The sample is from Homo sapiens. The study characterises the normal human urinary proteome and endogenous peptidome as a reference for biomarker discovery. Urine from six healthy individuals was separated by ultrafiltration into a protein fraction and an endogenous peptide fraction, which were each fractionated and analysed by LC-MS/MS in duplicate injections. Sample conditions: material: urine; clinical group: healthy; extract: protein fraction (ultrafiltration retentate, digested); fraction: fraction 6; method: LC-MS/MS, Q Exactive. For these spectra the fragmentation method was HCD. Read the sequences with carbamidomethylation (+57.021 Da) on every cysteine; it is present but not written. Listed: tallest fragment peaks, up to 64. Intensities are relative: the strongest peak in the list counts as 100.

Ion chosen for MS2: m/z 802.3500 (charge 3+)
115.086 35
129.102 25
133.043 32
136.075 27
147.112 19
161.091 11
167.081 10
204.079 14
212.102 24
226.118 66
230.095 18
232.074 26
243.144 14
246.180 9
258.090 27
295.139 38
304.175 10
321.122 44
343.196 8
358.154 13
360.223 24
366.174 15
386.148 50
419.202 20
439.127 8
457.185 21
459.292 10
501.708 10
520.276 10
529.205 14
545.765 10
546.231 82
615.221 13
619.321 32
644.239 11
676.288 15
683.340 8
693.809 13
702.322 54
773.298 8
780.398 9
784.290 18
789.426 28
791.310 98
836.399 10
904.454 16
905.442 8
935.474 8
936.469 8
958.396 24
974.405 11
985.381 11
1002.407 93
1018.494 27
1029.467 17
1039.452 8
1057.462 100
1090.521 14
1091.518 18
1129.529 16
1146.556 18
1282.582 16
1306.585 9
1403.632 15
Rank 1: FRDPCDPNPCQNDGICVNVK, probability 99%
Mass error: -3.2 ppm
Intensity explained: 45%
Protein match: Meprin A subunit alpha (MEP1A, Q16819)
Position in protein: 670-689
Taxon: Homo sapiens
Peak labels:
y(1)-H2O: 129.102
imm C(cam): 133.043
y(1): 147.112
y(2): 246.180
b(2): 304.175
y(3)-NH3: 343.196
y(3): 360.223
int(PCQ): 386.148
b(3): 419.202
y(4): 459.292
b(8)²⁺: 501.708
int(PCQND): 615.221
y(5): 619.321
b(5): 676.288
y(12)-NH3²⁺: 693.809
y(12)²⁺: 702.322
b(6)-H2O: 773.298
y(7): 789.426
b(6): 791.310
y(8): 904.454
b(8)-NH3: 985.381
b(8): 1002.407
y(9): 1018.494
y(10)-NH3: 1129.529
y(10): 1146.556
y(11): 1306.585
y(12): 1403.632